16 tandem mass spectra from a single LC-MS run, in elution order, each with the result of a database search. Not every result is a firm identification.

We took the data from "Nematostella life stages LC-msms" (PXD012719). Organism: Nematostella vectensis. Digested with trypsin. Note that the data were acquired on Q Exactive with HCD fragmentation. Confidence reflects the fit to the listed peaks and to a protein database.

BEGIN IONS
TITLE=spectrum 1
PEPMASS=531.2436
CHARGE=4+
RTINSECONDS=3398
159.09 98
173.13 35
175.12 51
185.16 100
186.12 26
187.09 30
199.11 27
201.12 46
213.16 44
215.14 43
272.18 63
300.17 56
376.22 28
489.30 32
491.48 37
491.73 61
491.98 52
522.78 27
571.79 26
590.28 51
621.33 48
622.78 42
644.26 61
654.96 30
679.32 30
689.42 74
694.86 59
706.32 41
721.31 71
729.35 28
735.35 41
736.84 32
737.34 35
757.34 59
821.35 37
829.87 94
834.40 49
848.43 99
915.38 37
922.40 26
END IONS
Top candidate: IWYGEDLSNKTEDDNHGK via the M+1 peak 90%
Theoretical neutral mass: 2119.9447 Da
Observed mass: 2120.945 Da (M+1 peak)
What each peak is: {"159.09": "immonium W", "186.12": "y2-H2O", "272.18": "a2", "300.17": "b2", "622.78": "y11(2+)", "679.32": "y12(2+)", "736.84": "y13(2+)", "737.34": "y13(2+) iso1", "821.35": "y15-NH3(2+)", "829.87": "y15(2+)", "915.38": "y8"}

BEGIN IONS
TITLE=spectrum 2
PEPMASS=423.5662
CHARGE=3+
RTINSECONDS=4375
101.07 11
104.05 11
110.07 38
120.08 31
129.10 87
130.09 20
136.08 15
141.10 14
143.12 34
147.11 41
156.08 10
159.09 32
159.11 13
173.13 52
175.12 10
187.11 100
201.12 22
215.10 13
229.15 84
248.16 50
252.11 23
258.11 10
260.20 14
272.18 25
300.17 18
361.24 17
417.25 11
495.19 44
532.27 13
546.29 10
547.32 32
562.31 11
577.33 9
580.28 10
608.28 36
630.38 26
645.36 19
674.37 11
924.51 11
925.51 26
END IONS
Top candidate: HNENLLWITK via the M+1 peak 99%
Theoretical neutral mass: 1266.6721 Da
Observed mass: 1267.677 Da (M+1 peak)
What each peak is: {"110.07": "immonium H", "129.10": "y1-H2O", "130.09": "y1-NH3", "147.11": "y1", "159.09": "immonium W", "248.16": "y2", "252.11": "b2", "361.24": "y3", "495.19": "b4", "547.32": "y4", "580.28": "a5", "608.28": "b5"}

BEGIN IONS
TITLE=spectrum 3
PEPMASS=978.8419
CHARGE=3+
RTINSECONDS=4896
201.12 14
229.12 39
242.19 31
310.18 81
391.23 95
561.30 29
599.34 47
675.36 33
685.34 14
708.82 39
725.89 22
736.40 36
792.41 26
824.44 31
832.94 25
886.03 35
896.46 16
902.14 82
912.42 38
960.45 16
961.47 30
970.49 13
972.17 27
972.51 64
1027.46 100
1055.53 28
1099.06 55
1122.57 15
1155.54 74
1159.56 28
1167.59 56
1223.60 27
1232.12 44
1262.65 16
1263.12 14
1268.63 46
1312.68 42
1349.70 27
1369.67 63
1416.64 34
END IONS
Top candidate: LDIKEHSGLQLDTLTLKDTNC[Carbamidomethyl]QVYK via the M+2 peak 99%
Theoretical neutral mass: 2931.5012 Da
Observed mass: 2933.504 Da (M+2 peak)
What each peak is: {"201.12": "a2", "229.12": "b2", "242.19": "internal IK", "310.18": "y2", "391.23": "y3-H2O", "561.30": "b10(2+)", "599.34": "b5", "675.36": "b12(2+)", "685.34": "y11(2+)", "725.89": "b13(2+)", "736.40": "b6", "792.41": "y13(2+)", "824.44": "b15-NH3(2+)", "832.94": "b15(2+)", "902.14": "y23(3+)", "912.42": "y7", "970.49": "y16(2+)", "972.17": "parent-H2O(3+)", "972.51": "parent-NH3(3+)", "1027.46": "y8", "1055.53": "y18(2+)", "1099.06": "y19(2+)", "1155.54": "y9", "1167.59": "y20(2+)", "1223.60": "y21-NH3(2+)", "1232.12": "y21(2+)", "1262.65": "b22(2+)", "1268.63": "y10", "1349.70": "b12", "1369.67": "y11"}

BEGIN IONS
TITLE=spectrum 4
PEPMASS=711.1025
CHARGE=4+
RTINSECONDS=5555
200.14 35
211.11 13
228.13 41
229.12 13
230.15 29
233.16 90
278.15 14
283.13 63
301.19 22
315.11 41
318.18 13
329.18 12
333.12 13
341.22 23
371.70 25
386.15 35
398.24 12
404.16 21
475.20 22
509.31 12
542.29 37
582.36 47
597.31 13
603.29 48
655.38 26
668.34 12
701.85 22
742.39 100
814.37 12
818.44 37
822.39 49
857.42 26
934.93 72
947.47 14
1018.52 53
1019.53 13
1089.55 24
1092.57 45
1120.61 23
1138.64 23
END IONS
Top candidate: LDKDGLHYHMTFQGINLDPNGPVMK via the M+1 peak 60%
Observed mass: 2840.381 Da (M+1 peak)
What each peak is: {"211.11": "b2-H2O", "229.12": "b2", "278.15": "y2", "371.70": "y7(2+)", "742.39": "y7", "822.39": "b14(2+)", "857.42": "y8"}

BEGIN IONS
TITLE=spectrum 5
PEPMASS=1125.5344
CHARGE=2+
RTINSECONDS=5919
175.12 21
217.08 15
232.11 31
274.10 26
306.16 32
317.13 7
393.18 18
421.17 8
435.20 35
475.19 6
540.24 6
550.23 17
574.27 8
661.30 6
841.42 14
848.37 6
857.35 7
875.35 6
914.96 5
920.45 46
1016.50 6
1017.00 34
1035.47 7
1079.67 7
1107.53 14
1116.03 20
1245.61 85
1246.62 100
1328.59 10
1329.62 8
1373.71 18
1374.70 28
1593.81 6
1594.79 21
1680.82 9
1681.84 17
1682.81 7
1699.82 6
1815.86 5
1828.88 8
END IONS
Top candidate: SEGFFSGYKPLDKIEDEMR via the M+2 peak 99%
Theoretical neutral mass: 2247.0518 Da
Observed mass: 2249.054 Da (M+2 peak)
What each peak is: {"175.12": "y1", "217.08": "b2", "274.10": "b3", "306.16": "y2", "393.18": "a4", "421.17": "b4", "435.20": "y3", "550.23": "y4", "841.42": "b15-NH3(2+)", "857.35": "b8-H2O", "875.35": "b8", "920.45": "y7", "1016.50": "y17(2+)", "1017.00": "y17(2+) iso1", "1035.47": "y8", "1116.03": "parent-NH3(2+)", "1245.61": "y10", "1246.62": "y10 iso1", "1328.59": "b12", "1373.71": "y11", "1374.70": "y11 iso1", "1593.81": "y13", "1680.82": "y14"}

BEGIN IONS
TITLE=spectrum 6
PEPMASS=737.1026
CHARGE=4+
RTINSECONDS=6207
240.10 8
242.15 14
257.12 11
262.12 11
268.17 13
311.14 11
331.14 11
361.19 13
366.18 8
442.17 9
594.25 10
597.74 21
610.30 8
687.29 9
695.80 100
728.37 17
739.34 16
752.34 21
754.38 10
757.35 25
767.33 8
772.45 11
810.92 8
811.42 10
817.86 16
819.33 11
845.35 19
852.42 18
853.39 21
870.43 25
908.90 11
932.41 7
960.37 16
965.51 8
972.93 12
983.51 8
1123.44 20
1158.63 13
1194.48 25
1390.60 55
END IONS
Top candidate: TVGGGQGAEILQQAMLPVAYDNHC[Carbamidomethyl]MQR via the M+1 peak 90%
Theoretical neutral mass: 2943.3790 Da
Observed mass: 2944.381 Da (M+1 peak)
What each peak is: {"242.15": "internal LQ", "257.12": "internal QQ", "268.17": "internal PVA", "331.14": "internal QAM", "594.25": "y4", "597.74": "y9(2+)", "610.30": "b8-H2O", "687.29": "y11-NH3(2+)", "695.80": "y11(2+)", "739.34": "b9-H2O", "752.34": "y12(2+)", "757.35": "b9", "817.86": "y13(2+)", "845.35": "y6", "852.42": "b10-H2O", "870.43": "b10", "908.90": "y15-NH3(2+)", "960.37": "y7", "965.51": "b11-H2O", "972.93": "y16-NH3(2+)", "983.51": "b11", "1123.44": "y8", "1194.48": "y9", "1390.60": "y11"}

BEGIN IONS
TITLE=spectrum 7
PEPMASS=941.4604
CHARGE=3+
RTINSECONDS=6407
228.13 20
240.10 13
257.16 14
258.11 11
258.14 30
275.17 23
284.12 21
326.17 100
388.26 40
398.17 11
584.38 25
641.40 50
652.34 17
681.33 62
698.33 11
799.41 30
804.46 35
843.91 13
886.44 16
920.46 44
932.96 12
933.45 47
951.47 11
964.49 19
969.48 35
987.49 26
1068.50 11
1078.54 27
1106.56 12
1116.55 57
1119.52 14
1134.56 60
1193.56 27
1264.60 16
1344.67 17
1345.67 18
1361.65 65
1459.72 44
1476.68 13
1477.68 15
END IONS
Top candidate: AGVISSHFSTFPLDPADNC[Carbamidomethyl]YGPVLQK via the M+2 peak 99%
Theoretical neutral mass: 2819.3589 Da
Observed mass: 2821.359 Da (M+2 peak)
What each peak is: {"228.13": "b3", "257.16": "y2-H2O", "258.14": "y2-NH3", "275.17": "y2", "284.12": "internal DPA", "326.17": "internal PLD", "388.26": "y3", "398.17": "internal PADN", "584.38": "y5", "641.40": "y6", "652.34": "b7", "681.33": "y12(2+)", "799.41": "b8", "804.46": "y7", "843.91": "y15(2+)", "886.44": "b9", "964.49": "y8", "969.48": "b10-H2O", "987.49": "b10", "1078.54": "y9", "1106.56": "a11", "1116.55": "b11-H2O", "1134.56": "b11", "1193.56": "y10", "1264.60": "y11", "1361.65": "y12", "1459.72": "b14", "1476.68": "y13", "1477.68": "y13 iso1"}

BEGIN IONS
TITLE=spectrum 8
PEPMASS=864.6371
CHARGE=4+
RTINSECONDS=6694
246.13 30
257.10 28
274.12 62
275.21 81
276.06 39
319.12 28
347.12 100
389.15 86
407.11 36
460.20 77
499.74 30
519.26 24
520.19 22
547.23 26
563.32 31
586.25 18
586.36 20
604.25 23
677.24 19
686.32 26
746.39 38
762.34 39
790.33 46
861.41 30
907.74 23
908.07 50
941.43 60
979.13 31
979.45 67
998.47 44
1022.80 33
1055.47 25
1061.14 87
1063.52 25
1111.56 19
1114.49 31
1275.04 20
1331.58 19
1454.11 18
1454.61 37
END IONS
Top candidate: LC[Carbamidomethyl]DMLTSVGDRFSEDEIDEMLHDC[Carbamidomethyl]PVDKK via the M+1 peak 90%
Theoretical neutral mass: 3453.5197 Da
Observed mass: 3454.519 Da (M+1 peak)
What each peak is: {"246.13": "a2", "274.12": "b2", "275.21": "y2", "276.06": "internal C[Carbamidomethyl]D", "389.15": "b3", "407.11": "internal C[Carbamidomethyl]DM", "499.74": "y8(2+)", "520.19": "b4", "586.36": "y5", "686.32": "y11(2+)", "746.39": "y6", "861.41": "y7", "907.74": "y23(3+)", "908.07": "y23(3+) iso1", "941.43": "y24(3+)", "998.47": "y8", "1022.80": "y26(3+)", "1061.14": "y27(3+)", "1111.56": "y9", "1114.49": "y28(3+)"}

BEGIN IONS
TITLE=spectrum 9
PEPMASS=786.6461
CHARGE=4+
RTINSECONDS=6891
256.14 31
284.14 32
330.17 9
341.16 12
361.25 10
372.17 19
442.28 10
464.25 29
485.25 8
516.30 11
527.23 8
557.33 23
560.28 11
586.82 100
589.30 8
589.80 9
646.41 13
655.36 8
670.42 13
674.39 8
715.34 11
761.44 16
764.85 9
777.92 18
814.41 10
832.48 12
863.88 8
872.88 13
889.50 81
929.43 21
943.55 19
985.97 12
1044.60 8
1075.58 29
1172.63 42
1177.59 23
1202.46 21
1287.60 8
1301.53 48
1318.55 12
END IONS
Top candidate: YAHLDEEDNDVKVSELIPWGADATITLK via the M+1 peak 99%
Theoretical neutral mass: 3141.5506 Da
Observed mass: 3142.555 Da (M+1 peak)
What each peak is: {"256.14": "internal PW-CO", "284.14": "internal PW", "330.17": "internal SEL", "341.16": "internal PWG", "361.25": "y3", "372.17": "b3", "485.25": "b4", "527.23": "internal PWGAD", "586.82": "y11(2+)", "646.41": "y6", "761.44": "y7", "764.85": "b13(2+)", "832.48": "y8", "863.88": "b15-H2O(2+)", "872.88": "b15(2+)", "889.50": "y9", "929.43": "b16(2+)", "985.97": "b17(2+)", "1075.58": "y10", "1172.63": "y11", "1202.46": "b10", "1301.53": "b11"}

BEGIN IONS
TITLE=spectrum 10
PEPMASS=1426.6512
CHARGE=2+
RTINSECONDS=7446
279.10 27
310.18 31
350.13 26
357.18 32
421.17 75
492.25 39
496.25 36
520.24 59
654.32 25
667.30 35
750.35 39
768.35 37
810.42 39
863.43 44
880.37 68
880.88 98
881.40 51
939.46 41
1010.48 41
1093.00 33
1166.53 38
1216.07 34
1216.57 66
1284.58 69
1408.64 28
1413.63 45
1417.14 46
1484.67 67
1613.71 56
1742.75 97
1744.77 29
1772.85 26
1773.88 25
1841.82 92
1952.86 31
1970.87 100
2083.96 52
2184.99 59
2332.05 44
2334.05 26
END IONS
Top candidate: AAYDVFTLEVEEAESEEERGTWYK via the M+1 peak 99%
Theoretical neutral mass: 2850.2872 Da
Observed mass: 2851.288 Da (M+1 peak)
What each peak is: {"279.10": "internal YD", "310.18": "y2", "350.13": "internal AYD", "421.17": "b4", "492.25": "a5", "496.25": "y3", "520.24": "b5", "654.32": "y5", "750.35": "b7-H2O", "768.35": "b7", "810.42": "y6", "863.43": "b8-H2O", "939.46": "y7", "1010.48": "b9", "1093.00": "y18(2+)", "1166.53": "y19(2+)", "1216.07": "y20(2+)", "1216.57": "y20(2+) iso1", "1284.58": "y10", "1413.63": "y11", "1417.14": "parent-H2O(2+)", "1484.67": "y12", "1613.71": "y13", "1742.75": "y14", "1841.82": "y15", "1952.86": "y16-H2O", "1970.87": "y16", "2184.99": "y18", "2332.05": "y19"}

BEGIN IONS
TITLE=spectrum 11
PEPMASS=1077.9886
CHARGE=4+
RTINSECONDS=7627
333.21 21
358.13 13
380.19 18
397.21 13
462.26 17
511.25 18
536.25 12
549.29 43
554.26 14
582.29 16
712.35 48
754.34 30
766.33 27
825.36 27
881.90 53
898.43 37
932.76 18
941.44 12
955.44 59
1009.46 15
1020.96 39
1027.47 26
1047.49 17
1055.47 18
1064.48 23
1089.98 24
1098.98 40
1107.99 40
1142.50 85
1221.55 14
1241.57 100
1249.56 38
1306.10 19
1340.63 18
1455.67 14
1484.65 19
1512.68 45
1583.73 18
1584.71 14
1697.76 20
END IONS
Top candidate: LEHSSPDSRPDQGENLFMSSPGEINAGDVVDEWYSEVSK via the M+1 peak 99%
Theoretical neutral mass: 4306.9237 Da
Observed mass: 4307.925 Da (M+1 peak)
What each peak is: {"333.21": "y3", "358.13": "internal NAGD", "380.19": "b3", "397.21": "internal PGEI", "462.26": "y4", "511.25": "internal PGEIN", "536.25": "b5-H2O", "549.29": "y5", "554.26": "b5", "582.29": "internal PGEINA", "712.35": "y6", "766.33": "b7", "825.36": "b15(2+)", "881.90": "b16(2+)", "898.43": "y7", "932.76": "b26(3+)", "955.44": "b17(2+)", "1020.96": "b18(2+)", "1027.47": "y8", "1047.49": "y19(2+)", "1055.47": "b19-H2O(2+)", "1064.48": "b19(2+)", "1098.98": "b20-H2O(2+)", "1107.99": "b20(2+)", "1142.50": "y9", "1221.55": "b11", "1241.57": "y10", "1249.56": "b23(2+)", "1306.10": "b24(2+)", "1340.63": "y11", "1455.67": "y12", "1484.65": "b28(2+)", "1512.68": "y13", "1583.73": "y14", "1697.76": "y15"}

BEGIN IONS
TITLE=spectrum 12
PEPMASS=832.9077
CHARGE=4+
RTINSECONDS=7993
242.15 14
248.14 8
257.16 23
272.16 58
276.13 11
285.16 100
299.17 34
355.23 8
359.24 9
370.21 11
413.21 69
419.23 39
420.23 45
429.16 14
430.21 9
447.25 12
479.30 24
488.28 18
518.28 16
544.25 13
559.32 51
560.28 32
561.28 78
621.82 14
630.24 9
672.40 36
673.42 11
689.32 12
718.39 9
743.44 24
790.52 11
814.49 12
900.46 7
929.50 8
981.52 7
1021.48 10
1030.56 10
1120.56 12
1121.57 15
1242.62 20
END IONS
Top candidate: TLDETINLVDEDGNVIATGDPDTDAAIAEAIR via the M+1 peak 85%
Theoretical neutral mass: 3326.6002 Da
Observed mass: 3327.602 Da (M+1 peak)
What each peak is: {"359.24": "y3", "429.16": "internal DPDT", "488.28": "y4", "559.32": "y5", "621.82": "y12(2+)", "672.40": "y6", "743.44": "y7", "814.49": "y8", "900.46": "b8", "929.50": "y9", "981.52": "b9-H2O", "1030.56": "y10", "1242.62": "y12"}

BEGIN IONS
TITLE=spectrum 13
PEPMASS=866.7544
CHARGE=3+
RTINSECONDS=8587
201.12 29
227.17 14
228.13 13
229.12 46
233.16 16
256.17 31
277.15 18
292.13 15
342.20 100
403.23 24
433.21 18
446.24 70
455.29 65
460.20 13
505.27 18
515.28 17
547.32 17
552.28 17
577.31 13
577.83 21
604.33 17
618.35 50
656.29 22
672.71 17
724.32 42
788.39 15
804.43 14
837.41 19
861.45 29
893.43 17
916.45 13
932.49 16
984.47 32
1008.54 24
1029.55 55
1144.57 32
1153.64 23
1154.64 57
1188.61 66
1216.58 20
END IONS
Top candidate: DLYGTLYSPGDGTIDPAGWASALTR via the M+1 peak 90%
Theoretical neutral mass: 2596.2445 Da
Observed mass: 2597.241 Da (M+1 peak)
What each peak is: {"201.12": "a2", "229.12": "b2", "515.28": "y10(2+)", "547.32": "y5", "618.35": "y6", "804.43": "y7", "861.45": "y8", "932.49": "y9", "1029.55": "y10", "1144.57": "y11"}

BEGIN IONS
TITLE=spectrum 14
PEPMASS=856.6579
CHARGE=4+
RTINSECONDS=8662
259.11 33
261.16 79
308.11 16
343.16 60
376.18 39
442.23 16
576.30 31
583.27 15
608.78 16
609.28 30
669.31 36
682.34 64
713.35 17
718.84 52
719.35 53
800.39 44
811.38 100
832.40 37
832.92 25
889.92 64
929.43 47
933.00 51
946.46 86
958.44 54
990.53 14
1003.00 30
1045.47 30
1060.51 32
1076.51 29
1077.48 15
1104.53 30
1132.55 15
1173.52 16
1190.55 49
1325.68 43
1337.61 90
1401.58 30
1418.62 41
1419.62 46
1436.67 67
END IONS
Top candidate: KFC[Carbamidomethyl]FVEFSNGSDIIDNIVFNFESHSIDNK via the M+1 peak 98%
Theoretical neutral mass: 3421.5925 Da
Observed mass: 3422.602 Da (M+1 peak)
What each peak is: {"261.16": "y2", "308.11": "internal FC[Carbamidomethyl]", "343.16": "internal IDN", "376.18": "y3", "442.23": "internal DNIV", "576.30": "y5", "583.27": "b4", "608.78": "b10(2+)", "609.28": "b10(2+) iso1", "669.31": "y11(2+)", "682.34": "b5", "713.35": "y6", "718.84": "y12(2+)", "719.35": "y12(2+) iso1", "800.39": "y7", "811.38": "b6", "832.40": "y14(2+)", "889.92": "y15(2+)", "929.43": "y8", "946.46": "y16(2+)", "958.44": "b7", "1003.00": "y17(2+)", "1045.47": "b8", "1060.51": "y18(2+)", "1076.51": "y9", "1132.55": "y20(2+)", "1173.52": "y10-NH3", "1190.55": "y10", "1337.61": "y11", "1401.58": "b12-NH3", "1418.62": "b12", "1419.62": "b12 iso1", "1436.67": "y12"}

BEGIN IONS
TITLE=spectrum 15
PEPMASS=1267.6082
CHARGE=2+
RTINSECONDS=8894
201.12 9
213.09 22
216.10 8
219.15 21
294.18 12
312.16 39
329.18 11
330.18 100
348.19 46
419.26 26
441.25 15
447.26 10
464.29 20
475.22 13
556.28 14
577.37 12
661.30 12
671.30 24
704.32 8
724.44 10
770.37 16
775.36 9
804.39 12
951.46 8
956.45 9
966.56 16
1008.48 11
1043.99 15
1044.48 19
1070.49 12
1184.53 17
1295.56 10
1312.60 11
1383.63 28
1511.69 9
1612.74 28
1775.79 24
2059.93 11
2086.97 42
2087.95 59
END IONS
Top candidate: ISFVPDVYTQAQNNWVDDFFK via the M+1 peak 99%
Theoretical neutral mass: 2532.1961 Da
Observed mass: 2533.202 Da (M+1 peak)
What each peak is: {"201.12": "b2", "213.09": "internal PD", "294.18": "y2", "312.16": "internal VPD", "330.18": "b3-H2O", "348.19": "b3", "419.26": "a4", "441.25": "y3", "447.26": "b4", "475.22": "internal PDVY", "556.28": "y4", "671.30": "y5", "704.32": "internal PDVYTQ", "770.37": "y6", "956.45": "y7", "1043.99": "y17(2+)", "1070.49": "y8", "1184.53": "y9", "1295.56": "y10-NH3", "1312.60": "y10", "1383.63": "y11", "1511.69": "y12", "1612.74": "y13", "1775.79": "y14", "2086.97": "y17"}

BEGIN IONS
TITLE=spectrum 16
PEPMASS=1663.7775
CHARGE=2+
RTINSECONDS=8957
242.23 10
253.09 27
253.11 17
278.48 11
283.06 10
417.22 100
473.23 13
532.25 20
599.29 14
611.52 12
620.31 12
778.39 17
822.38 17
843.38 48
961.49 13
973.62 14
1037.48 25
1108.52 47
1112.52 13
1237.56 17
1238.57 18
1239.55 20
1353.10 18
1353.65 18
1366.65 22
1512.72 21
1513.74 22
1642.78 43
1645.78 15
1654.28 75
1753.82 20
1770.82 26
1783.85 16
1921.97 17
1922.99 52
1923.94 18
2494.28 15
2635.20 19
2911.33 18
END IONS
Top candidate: ATSNVFAMFDQTQIQ[Deamidated]EFKEAFNMIDQNR via the M+2 peak 45%; alternatively ATSNVFAMFDQTQIQEFKEAFNMIDQNR via the M+3 peak 30%; alternatively ATSNVFAMFDQ[Deamidated]TQIQEFKEAFNMIDQNR via the M+2 peak 5%; alternatively ATSNVFAMFDQTQ[Deamidated]IQEFKEAFNMIDQNR via the M+2 peak 5%
The extra dalton could be deamidation or an isotope peak.
Observed mass: 3325.540 Da (M+2 peak)
What each peak is, taking the likeliest candidate: {"417.22": "y3", "473.23": "b5", "532.25": "y4", "620.31": "b6", "822.38": "b8", "1037.48": "y8", "1108.52": "y9", "1112.52": "y18-NH3(2+)", "1237.56": "y10", "1353.10": "y22(2+)", "1512.72": "y12", "1654.28": "parent-NH3(2+)", "1770.82": "y14"}